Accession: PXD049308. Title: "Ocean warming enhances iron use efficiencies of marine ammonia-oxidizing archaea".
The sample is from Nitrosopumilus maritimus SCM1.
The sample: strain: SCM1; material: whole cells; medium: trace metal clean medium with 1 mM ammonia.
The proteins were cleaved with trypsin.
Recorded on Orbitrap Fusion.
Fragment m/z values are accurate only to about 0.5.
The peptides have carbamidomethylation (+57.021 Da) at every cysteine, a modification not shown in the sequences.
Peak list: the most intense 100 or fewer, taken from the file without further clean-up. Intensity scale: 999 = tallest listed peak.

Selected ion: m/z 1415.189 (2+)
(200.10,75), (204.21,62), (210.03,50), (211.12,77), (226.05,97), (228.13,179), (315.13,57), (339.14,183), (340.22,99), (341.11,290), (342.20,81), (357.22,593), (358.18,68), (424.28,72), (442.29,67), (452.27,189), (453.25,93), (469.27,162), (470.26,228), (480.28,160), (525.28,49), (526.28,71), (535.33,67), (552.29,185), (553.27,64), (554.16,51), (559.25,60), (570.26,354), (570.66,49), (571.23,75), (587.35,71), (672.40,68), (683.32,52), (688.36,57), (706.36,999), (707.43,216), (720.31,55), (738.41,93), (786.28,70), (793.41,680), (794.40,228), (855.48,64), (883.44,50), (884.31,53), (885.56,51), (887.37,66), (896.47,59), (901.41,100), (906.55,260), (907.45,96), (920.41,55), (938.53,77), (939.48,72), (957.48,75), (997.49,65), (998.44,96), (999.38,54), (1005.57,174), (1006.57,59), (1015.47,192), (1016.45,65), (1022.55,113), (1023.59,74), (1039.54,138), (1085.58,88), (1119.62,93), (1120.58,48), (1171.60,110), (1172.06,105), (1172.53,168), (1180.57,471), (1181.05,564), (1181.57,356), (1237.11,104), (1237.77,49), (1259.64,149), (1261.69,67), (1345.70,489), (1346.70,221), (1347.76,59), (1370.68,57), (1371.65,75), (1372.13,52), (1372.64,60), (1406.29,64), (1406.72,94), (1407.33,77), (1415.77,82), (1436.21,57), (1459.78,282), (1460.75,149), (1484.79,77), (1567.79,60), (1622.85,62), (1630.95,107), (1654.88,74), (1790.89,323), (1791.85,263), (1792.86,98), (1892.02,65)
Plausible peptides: {"QVEIPQDQTPAYNPENVLSPEFEGK": "99%"}
Mods: none; Chemical formula: C125H189N31O44; Calculated monoisotopic mass: 2828.3505 Da; From protein: Uncharacterized protein (Nmar_0264, A9A332); Location: 150-174; Species: Nitrosopumilus maritimus; Observed mass: 2828.363 Da
Assignments: 200.10 a2, 204.21 y2, 210.03 b2-H2O, 211.12 b2-NH3, 228.13 b2, 315.13 y3-H2O, 339.14 b3-H2O, 357.22 b3, 358.18 b3 13C, 442.29 a4, 452.27 b4-H2O, 470.26 b4, 480.28 y4, 688.36 y6-H2O, 706.36 y6, 707.43 y6 13C, 793.41 y7, 794.40 y7 13C, 906.55 y8, 907.45 y8 13C, 920.41 b8-H2O, 938.53 b8, 1005.57 y9, 1006.57 y9 13C, 1022.55 b9-NH3, 1023.59 b9-NH3 13C, 1039.54 b9, 1119.62 y10, 1120.58 y10 13C, 1171.60 y21-H2O 2+, 1181.05 y21 2+, 1237.11 y22 2+, 1345.70 y12, 1346.70 y12 13C, 1370.68 b12, 1406.29 precursor-H2O 2+, 1459.78 y13, 1460.75 y13 13C, 1484.79 b13, 1622.85 y14, 1790.89 y16, 1791.85 y16 13C, 1892.02 y17